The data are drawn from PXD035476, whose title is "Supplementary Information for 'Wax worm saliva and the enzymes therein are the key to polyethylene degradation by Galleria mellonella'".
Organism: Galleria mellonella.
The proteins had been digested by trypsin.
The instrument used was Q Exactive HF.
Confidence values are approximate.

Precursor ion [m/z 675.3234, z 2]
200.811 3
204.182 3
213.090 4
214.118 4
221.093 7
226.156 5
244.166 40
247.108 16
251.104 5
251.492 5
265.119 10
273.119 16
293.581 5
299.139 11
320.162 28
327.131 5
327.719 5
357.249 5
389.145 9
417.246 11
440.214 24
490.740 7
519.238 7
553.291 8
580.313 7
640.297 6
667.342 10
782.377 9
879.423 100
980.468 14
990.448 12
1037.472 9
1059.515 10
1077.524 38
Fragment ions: {"y6": 667.34, "y7": 782.38, "y8": 879.42, "y8 2+": 440.21, "y9": 980.47, "y9 2+": 490.74, "y10": 1077.52, "b3": 273.12, "y10-H2O": 1059.52, "internal YG": 221.09, "internal SY": 251.10, "internal YGV": 320.16, "internal PDN": 327.13}
Ranked matches: {"TGNPTPDNSYGVK": "99%"}
Modified residues: none
Formula: C57H88N16O22
Bond coverage: 5 of 12
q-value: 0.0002
Protein: Carboxylic ester hydrolase (LOC113510373, A0A6J1W9F9)
Protein positions: 506-518